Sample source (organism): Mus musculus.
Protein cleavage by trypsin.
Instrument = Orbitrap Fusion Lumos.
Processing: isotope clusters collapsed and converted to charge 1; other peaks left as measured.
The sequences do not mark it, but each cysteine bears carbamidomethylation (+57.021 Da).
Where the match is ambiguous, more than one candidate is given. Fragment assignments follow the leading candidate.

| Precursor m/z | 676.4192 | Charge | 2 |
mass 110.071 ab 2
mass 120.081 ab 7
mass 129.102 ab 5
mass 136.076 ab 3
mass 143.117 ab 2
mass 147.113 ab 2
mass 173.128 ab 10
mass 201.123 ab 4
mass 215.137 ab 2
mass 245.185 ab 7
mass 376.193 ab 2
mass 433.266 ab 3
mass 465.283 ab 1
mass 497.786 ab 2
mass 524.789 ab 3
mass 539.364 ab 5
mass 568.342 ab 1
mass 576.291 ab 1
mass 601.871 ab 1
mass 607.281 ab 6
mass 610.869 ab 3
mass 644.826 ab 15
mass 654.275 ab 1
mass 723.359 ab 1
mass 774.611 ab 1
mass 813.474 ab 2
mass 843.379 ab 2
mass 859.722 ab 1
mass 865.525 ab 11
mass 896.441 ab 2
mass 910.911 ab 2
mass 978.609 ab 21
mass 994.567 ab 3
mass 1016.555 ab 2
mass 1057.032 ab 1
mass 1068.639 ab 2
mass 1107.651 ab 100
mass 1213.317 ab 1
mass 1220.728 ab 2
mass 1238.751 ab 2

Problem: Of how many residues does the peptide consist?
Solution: The peptide has 13 residues.

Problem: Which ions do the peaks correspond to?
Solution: 245.185: y2, 813.474: y8, 1068.639: y10, 1238.751: y12, 539.364: b5, 865.525: b9, 433.266: b9^2+, 978.609: b10, 1107.651: b11, 1220.728: b12, 610.869: b12^2+, 601.871: b12-H2O^2+, 143.117: a2

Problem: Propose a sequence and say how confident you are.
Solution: IGLVRPGTALELL (99%)

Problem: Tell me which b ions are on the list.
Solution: b5, b9, b10, b11 and b12.

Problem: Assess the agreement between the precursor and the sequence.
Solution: Calculated m/z 676.4190 implies an error of +0.3 ppm.

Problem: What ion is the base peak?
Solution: m/z 1107.651 is due to b11, that is, the first 11 residues (IGLVRPGTALE), charge 1+.